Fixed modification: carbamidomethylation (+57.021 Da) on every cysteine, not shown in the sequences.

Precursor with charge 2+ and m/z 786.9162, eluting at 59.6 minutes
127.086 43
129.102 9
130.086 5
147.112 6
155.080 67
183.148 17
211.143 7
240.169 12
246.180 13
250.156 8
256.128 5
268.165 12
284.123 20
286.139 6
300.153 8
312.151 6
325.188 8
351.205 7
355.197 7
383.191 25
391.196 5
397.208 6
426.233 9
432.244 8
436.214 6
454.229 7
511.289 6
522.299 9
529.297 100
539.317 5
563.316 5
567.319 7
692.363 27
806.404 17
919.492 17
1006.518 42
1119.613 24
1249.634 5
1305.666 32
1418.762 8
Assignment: GPLGELSLNYPGEVK
Estimated confidence: secure
Formula: C71H113N17O23; Theoretical neutral mass: 1571.8195 Da; Precursor error: -1.1 ppm; Explained intensity: 93%; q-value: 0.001; Neutral mass: 1571.818 Da
Peak assignments: [(147.112, "y1"), (246.180, "y2"), (432.244, "y4"), (529.297, "y5"), (692.363, "y6"), (806.404, "y7"), (919.492, "y8"), (1006.518, "y9"), (1119.613, "y10"), (1305.666, "y12"), (1418.762, "y13"), (155.080, "b2"), (268.165, "b3"), (325.188, "b4"), (454.229, "b5"), (567.319, "b6"), (129.102, "y1-H2O"), (130.086, "y1-NH3"), (511.289, "y5-H2O"), (250.156, "b3-H2O"), (436.214, "b5-H2O"), (127.086, "a2"), (240.169, "a3"), (426.233, "a5"), (539.317, "a6"), (183.148, "internal PL-CO"), (211.143, "internal PL"), (284.123, "internal PGE"), (286.139, "internal GEV"), (300.153, "internal LGE"), (383.191, "internal PGEV"), (391.196, "internal LNY"), (397.208, "internal PLGE")]

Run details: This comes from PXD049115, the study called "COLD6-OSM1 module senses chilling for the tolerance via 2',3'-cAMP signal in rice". organism=Oryza sativa. Protein cleavage by trypsin. Instrument: Orbitrap Fusion Lumos (fragmentation by HCD).